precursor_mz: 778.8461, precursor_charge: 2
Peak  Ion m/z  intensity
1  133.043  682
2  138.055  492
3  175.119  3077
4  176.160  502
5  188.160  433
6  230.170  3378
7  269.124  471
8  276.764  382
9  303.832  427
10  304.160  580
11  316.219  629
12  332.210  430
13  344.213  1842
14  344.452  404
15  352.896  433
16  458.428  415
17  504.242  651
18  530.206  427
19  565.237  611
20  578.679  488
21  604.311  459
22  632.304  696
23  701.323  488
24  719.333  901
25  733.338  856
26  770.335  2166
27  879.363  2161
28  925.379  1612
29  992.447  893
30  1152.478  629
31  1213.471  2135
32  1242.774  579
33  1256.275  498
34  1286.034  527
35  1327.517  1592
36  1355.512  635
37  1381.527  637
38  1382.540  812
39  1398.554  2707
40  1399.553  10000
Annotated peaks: 175.119 (y1 +R); 304.160 (y2 +E); 565.237 (y4 +C[+57.0215]T); 925.379 (y7 +SC[+57.0215]L); 1213.471 (y9 +C[+57.0215]Q); 344.213 (b1 +[+229.1629]-N); 504.242 (b2 +C[+57.0215]); 632.304 (b3 +Q); 719.333 (b4 +S); 879.363 (b5 +C[+57.0215]); 992.447 (b6 +L); 1152.478 (b7 +C[+57.0215]); 701.323 (b4-H2O); 316.219 (a1); 604.311 (a3); 770.335 (precursor-NH3++); 133.043 (imm C(cam)); 230.170 (whole tag)
Possible peptides:
1. [+229.1629]-NC[+57.0215]QSC[+57.0215]LC[+57.0215]TER (high, 99%)
Modified residues: a TMT 6/10/11-plex tag on the N-terminus, carbamidomethylation on C2, carbamidomethylation on C5 and carbamidomethylation on C7; Calculated mass: 1555.6744 Da; Mass error: +2.1 ppm; Order taken from the database: none

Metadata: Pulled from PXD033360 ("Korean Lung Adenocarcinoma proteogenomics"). Source organism: Homo sapiens. Sample conditions: material: lung tissue; clinical group: never-smoker lung adenocarcinoma without EGFR or ALK alteration; extract: tryptic peptides, high-pH reversed-phase fraction, global proteome; fraction: 19. Proteins were digested with trypsin. The measurements used Q Exactive as the mass spectrometer and HCD for fragmentation.